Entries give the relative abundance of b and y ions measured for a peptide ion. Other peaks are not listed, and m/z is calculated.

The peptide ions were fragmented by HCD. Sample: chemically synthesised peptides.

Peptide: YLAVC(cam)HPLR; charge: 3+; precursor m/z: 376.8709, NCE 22
pic 426.729 / 100 (y7++),
pic 483.271 / 30 (y8++),
pic 341.676 / 20 (y5++),
pic 385.256 / 16 (y3),
pic 682.345 / 15 (y5),
pic 391.211 / 14 (y6++),
pic 522.315 / 11 (y4),
pic 277.155 / 9 (b2),
pic 781.414 / 3 (y6),
pic 175.119 / 2 (y1),
pic 261.661 / 2 (y4++)

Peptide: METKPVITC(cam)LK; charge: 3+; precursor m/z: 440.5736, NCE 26
pic 830.480 / 100 (y7),
pic 521.275 / 60 (y4),
pic 594.836 / 45 (y10++),
pic 634.359 / 38 (y5),
pic 415.744 / 31 (y7++),
pic 261.090 / 24 (b2),
pic 530.315 / 19 (y9++),
pic 479.791 / 16 (y8++),
pic 420.228 / 13 (y3),
pic 686.354 / 12 (b6),
pic 147.113 / 8 (y1),
pic 733.428 / 8 (y6),
pic 260.197 / 7 (y2),
pic 261.141 / 3 (y4++),
pic 317.683 / 3 (y5++),
pic 343.681 / 3 (b6++),
pic 362.138 / 3 (b3),
pic 294.147 / 1 (b5++),
pic 490.233 / 1 (b4),
pic 587.286 / 1 (b5),
pic 799.438 / 1 (b7),
pic 958.575 / 1 (y8)

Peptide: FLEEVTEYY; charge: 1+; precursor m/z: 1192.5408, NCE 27
pic 519.245 / 100 (b4),
pic 1011.467 / 45 (b8),
pic 390.202 / 36 (b3),
pic 618.313 / 34 (b5),
pic 345.145 / 32 (y2),
pic 848.404 / 28 (b7),
pic 261.160 / 26 (b2),
pic 719.361 / 25 (b6),
pic 182.081 / 10 (y1)

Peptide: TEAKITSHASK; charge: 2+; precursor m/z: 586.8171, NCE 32
pic 743.405 / 100 (y7),
pic 231.098 / 83 (b2),
pic 630.321 / 63 (y6),
pic 471.772 / 59 (y9++),
pic 147.113 / 57 (y1),
pic 942.537 / 48 (y9),
pic 543.314 / 33 (b5),
pic 871.500 / 32 (y8),
pic 234.145 / 31 (y2),
pic 939.489 / 29 (b9),
pic 302.135 / 24 (b3),
pic 513.764 / 22 (b10++),
pic 529.273 / 22 (y5),
pic 436.253 / 19 (y8++),
pic 305.182 / 17 (y3),
pic 434.730 / 15 (b8++),
pic 430.230 / 14 (b4),
pic 442.241 / 14 (y4),
pic 536.293 / 12 (y10++),
pic 731.393 / 9 (b7),
pic 868.452 / 9 (b8)

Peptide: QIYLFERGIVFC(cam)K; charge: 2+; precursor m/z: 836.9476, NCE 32
pic 307.143 / 100 (y2),
pic 1431.745 / 82 (y11),
pic 1268.682 / 73 (y10),
pic 454.212 / 67 (y3),
pic 405.213 / 58 (b3),
pic 242.150 / 48 (b2),
pic 1155.598 / 45 (y9),
pic 1366.752 / 42 (b11),
pic 1219.683 / 36 (b10),
pic 716.376 / 30 (y11++),
pic 147.113 / 27 (y1),
pic 1120.615 / 24 (b9),
pic 553.280 / 18 (y4)

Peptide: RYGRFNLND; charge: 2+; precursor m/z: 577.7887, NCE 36
pic 511.270 / 100 (b8++),
pic 998.469 / 65 (y8),
pic 778.384 / 61 (y6),
pic 248.088 / 35 (y2),
pic 835.406 / 30 (y7),
pic 267.151 / 26 (b4++),
pic 397.706 / 26 (b6++),
pic 533.294 / 22 (b4),
pic 340.685 / 13 (b5++),
pic 389.696 / 13 (y6++),
pic 454.248 / 13 (b7++),
pic 907.490 / 13 (b7),
pic 320.172 / 9 (b2),
pic 377.193 / 9 (b3),
pic 680.363 / 9 (b5)

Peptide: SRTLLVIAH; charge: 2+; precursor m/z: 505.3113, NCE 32
pic 156.077 / 100 (y1),
pic 854.546 / 58 (b8),
pic 670.425 / 51 (b6),
pic 227.114 / 40 (y2),
pic 783.509 / 40 (b7),
pic 571.356 / 17 (b5),
pic 340.198 / 7 (y3),
pic 335.716 / 3 (b6++),
pic 458.272 / 3 (b4),
pic 244.140 / 2 (b2),
pic 392.258 / 2 (b7++),
pic 439.266 / 2 (y4),
pic 766.482 / 2 (y7),
pic 427.777 / 1 (b8++)

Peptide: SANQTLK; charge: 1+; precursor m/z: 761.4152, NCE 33
pic 502.226 / 100 (b5),
pic 361.245 / 96 (y3),
pic 603.346 / 54 (y5),
pic 401.178 / 53 (b4),
pic 273.119 / 51 (b3),
pic 260.197 / 44 (y2),
pic 147.113 / 41 (y1),
pic 489.303 / 33 (y4),
pic 159.076 / 27 (b2),
pic 615.310 / 18 (b6),
pic 674.383 / 11 (y6)

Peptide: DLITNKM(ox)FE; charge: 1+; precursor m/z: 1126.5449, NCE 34
pic 229.118 / 100 (b2),
pic 570.259 / 69 (y4),
pic 443.250 / 59 (b4),
pic 342.202 / 54 (b3),
pic 832.423 / 48 (b7),
pic 785.350 / 37 (y6),
pic 684.302 / 34 (y5),
pic 442.164 / 31 (y3),
pic 685.388 / 29 (b6),
pic 557.293 / 21 (b5),
pic 979.492 / 19 (b8),
pic 898.434 / 14 (y7),
pic 148.060 / 9 (y1)

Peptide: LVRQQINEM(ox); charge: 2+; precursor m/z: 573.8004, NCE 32
pic 166.053 / 100 (y1),
pic 852.505 / 71 (b7),
pic 625.378 / 66 (b5),
pic 738.462 / 57 (b6),
pic 981.548 / 46 (b8),
pic 369.261 / 18 (b3),
pic 497.319 / 16 (b4),
pic 409.139 / 15 (y3),
pic 934.441 / 13 (y7),
pic 295.096 / 12 (y2),
pic 213.160 / 7 (b2),
pic 491.277 / 6 (b8++),
pic 313.193 / 5 (b5++),
pic 369.735 / 3 (b6++),
pic 426.756 / 3 (b7++),
pic 522.223 / 2 (y4),
pic 1033.510 / 2 (y8)

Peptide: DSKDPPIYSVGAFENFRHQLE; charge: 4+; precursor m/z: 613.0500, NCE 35
pic 674.326 / 100 (y11++),
pic 753.378 / 68 (b7),
pic 543.241 / 64 (b5),
pic 320.650 / 46 (b6++),
pic 148.060 / 43 (y1),
pic 767.376 / 39 (y13++),
pic 723.860 / 30 (y12++),
pic 446.188 / 27 (b4),
pic 848.908 / 21 (y14++),
pic 610.296 / 20 (y9++),
pic 645.815 / 16 (y10++),
pic 261.145 / 12 (y2),
pic 536.762 / 12 (y8++),
pic 272.124 / 11 (b5++),
pic 640.294 / 11 (b6),
pic 682.363 / 11 (y5),
pic 943.474 / 11 (y7),
pic 1072.517 / 11 (y8),
pic 331.161 / 9 (b3),
pic 526.262 / 9 (y4),
pic 315.163 / 7 (y7+++),
pic 829.432 / 7 (y6),
pic 203.066 / 5 (b2),
pic 377.193 / 5 (b7++),
pic 389.203 / 5 (y3),
pic 458.724 / 5 (b8++),
pic 472.241 / 5 (y7++),
pic 502.240 / 5 (b9++),
pic 916.441 / 5 (b8),
pic 1219.585 / 5 (y9),
pic 407.200 / 4 (y9+++),
pic 1003.473 / 4 (b9),
pic 905.450 / 2 (y15++)

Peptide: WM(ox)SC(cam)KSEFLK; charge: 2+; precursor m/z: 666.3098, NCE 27
pic 998.498 / 100 (y8),
pic 147.113 / 49 (y1),
pic 573.270 / 42 (y9++),
pic 334.122 / 37 (b2),
pic 260.197 / 21 (y2),
pic 623.340 / 21 (y5),
pic 407.265 / 17 (y3),
pic 1072.423 / 17 (b8),
pic 911.466 / 15 (y7),
pic 1185.507 / 15 (b9),
pic 536.715 / 11 (b8++),
pic 925.354 / 11 (b7),
pic 1145.533 / 11 (y9),
pic 499.752 / 10 (y8++),
pic 536.308 / 7 (y4),
pic 751.435 / 7 (y6),
pic 421.154 / 6 (b3),
pic 709.280 / 4 (b5),
pic 581.185 / 3 (b4),
pic 463.181 / 2 (b7++)

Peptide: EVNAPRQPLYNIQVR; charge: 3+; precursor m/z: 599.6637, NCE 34
pic 784.936 / 100 (y13++),
pic 692.396 / 89 (y11++),
pic 792.436 / 53 (y6),
pic 629.373 / 32 (y5),
pic 727.915 / 26 (y12++),
pic 175.119 / 15 (y1),
pic 515.330 / 14 (y4),
pic 402.246 / 13 (y3),
pic 1002.573 / 13 (y8),
pic 229.118 / 7 (b2),
pic 795.411 / 7 (b7),
pic 343.161 / 6 (b3),
pic 905.520 / 6 (y7),
pic 1130.632 / 5 (y9),
pic 274.187 / 4 (y2),
pic 834.471 / 4 (y14++),
pic 643.870 / 3 (y10++),
pic 1005.548 / 2 (b9),
pic 398.209 / 1 (b7++),
pic 414.198 / 1 (b4),
pic 453.264 / 1 (y7++),
pic 501.790 / 1 (y8++),
pic 667.352 / 1 (b6),
pic 1168.611 / 1 (b10)